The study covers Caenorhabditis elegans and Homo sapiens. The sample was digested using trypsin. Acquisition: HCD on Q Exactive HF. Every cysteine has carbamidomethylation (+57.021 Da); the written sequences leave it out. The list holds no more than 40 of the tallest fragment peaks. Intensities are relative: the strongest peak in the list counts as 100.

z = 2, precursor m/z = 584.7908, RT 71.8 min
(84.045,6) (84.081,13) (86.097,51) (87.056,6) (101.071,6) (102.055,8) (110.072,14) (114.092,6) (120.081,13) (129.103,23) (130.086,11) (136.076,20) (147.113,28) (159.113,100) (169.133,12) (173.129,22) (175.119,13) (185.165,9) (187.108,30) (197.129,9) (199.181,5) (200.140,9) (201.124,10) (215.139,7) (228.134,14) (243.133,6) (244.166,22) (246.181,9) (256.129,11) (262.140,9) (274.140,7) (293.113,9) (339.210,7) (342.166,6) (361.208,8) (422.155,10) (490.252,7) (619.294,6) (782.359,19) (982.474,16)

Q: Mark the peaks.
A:
- a2, 159.11
- imm. L/I, 86.10
- b2, 187.11
- y1, 147.11
- y1-H2O, 129.10
- int SI-CO, 173.13
- imm. Y, 136.08
- y6, 782.36
- y8, 982.47
- imm. K-NH3, 84.08
- b3-H2O, 256.13
- y1-NH3, 130.09
- int YEE, 422.16
- int SI, 201.12
- y2, 262.14
- int YE, 293.11
- y3, 361.21
- imm. E, 102.06
- y4, 490.25
- b3, 274.14
- imm. E-H2O, 84.05
- y5, 619.29

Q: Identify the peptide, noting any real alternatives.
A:
1. SVSIYEEVDK - 99%

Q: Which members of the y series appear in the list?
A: y1, y2, y3, y4, y5, y6 and y8.